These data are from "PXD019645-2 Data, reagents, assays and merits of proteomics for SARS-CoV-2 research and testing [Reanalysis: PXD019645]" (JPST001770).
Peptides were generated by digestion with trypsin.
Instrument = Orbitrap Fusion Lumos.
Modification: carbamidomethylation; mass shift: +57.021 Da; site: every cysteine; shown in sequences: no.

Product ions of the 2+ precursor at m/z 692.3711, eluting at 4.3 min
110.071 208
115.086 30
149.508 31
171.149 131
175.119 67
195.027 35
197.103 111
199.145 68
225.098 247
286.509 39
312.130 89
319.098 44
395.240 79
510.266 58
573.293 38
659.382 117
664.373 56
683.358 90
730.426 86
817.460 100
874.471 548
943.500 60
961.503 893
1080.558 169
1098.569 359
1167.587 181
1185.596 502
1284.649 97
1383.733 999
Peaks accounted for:
y1 +R: 175.119
y6: 659.382
y7 +A: 730.426
y8 +S: 817.460
y9 +G: 874.471
y10 +S: 961.503
y11 +H: 1098.569
y12 +S: 1185.596
y13 +V: 1284.649
b2 +VV: 199.145
b5 +SHS: 510.266
y10-H2O: 943.500
y11-H2O: 1080.558
y12-H2O: 1167.587
a2: 171.149
parent-H2O++: 683.358
parent: 1383.733
internal-SH-CO: 197.103
internal-SH: 225.098
internal-SHS: 312.130
imm H: 110.071
Ranking:
1. VVSHSGSAGLSQVR | 99%
Elemental formula: C57H98N20O20; Error: +0.7 ppm; Cleavages seen: 9 of 13; Measured neutral mass: 1382.728 Da; Stretches of unproven order: G9-V13